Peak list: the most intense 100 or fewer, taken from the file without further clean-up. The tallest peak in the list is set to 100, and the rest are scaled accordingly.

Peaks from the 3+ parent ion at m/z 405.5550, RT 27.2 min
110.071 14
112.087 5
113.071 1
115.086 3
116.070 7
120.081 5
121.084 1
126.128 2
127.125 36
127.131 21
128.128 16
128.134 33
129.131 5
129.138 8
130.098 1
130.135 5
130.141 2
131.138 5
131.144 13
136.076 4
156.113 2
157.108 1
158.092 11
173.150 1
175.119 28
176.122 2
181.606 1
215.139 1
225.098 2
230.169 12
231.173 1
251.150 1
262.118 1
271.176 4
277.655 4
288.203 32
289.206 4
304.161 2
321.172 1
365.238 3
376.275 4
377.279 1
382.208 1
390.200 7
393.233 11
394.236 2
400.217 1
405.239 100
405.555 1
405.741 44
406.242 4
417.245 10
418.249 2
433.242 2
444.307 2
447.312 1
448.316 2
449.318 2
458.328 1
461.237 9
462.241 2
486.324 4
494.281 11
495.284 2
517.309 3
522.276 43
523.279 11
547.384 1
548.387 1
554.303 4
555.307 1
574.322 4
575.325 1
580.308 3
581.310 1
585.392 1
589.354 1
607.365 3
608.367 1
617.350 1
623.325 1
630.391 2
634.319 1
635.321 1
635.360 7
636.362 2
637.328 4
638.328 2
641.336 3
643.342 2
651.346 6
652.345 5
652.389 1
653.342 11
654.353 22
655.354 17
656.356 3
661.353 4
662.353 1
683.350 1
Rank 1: [TMT6plex]-C[Carbamidomethyl]ALSHLER (confidence 99%)
Modified residues: a TMT 6/10/11-plex tag on the N-terminus and carbamidomethylation on C1
Molecular formula: C48[13C]4H88N15[15N]O15S
Monoisotopic mass: 1213.6440 Da
Matched intensity: 40%
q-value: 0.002
Residues the ladder does not order: none
Peak annotations: imm(H) = 110.07 | imm(R-NH3) = 112.09 | tag reporter = 126.13 | tag reporter = 127.13 | tag reporter = 127.13 | tag reporter = 128.13 | tag reporter = 128.13 | tag reporter = 129.13 | tag reporter = 129.14 | tag reporter = 130.14 | tag reporter = 130.14 | tag reporter = 131.14 | tag reporter = 131.14 | y(1)-H2O = 157.11 | y(1)-NH3 = 158.09 | y(1) = 175.12 | y(1) iso1 = 176.12 | cleaved tag = 230.17 | cleaved tag iso1 = 231.17 | y(4)²⁺ = 277.66 | y(2) = 304.16 | y(5)²⁺ = 321.17 | b(1) = 390.20 | y(3)-NH3 = 400.22 | prec³⁺ = 405.56 | y(3) = 417.25 | y(3) iso1 = 418.25 | a(2) = 433.24 | b(2) = 461.24 | b(2) iso1 = 462.24 | y(4) = 554.30 | y(4) iso1 = 555.31 | b(3) = 574.32 | b(3) iso1 = 575.33 | y(5)-H2O = 623.33 | y(5) = 641.34 | b(4)-H2O = 643.34 | b(4) = 661.35 | b(4) iso1 = 662.35

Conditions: Species of origin: Mus musculus. Experimental condition: strain: C57BL/6N; sex: male and female mixed in TMT set. Peptides were produced with trypsin as the protease. Fragmentation: HCD; instrument: Orbitrap Exploris 240.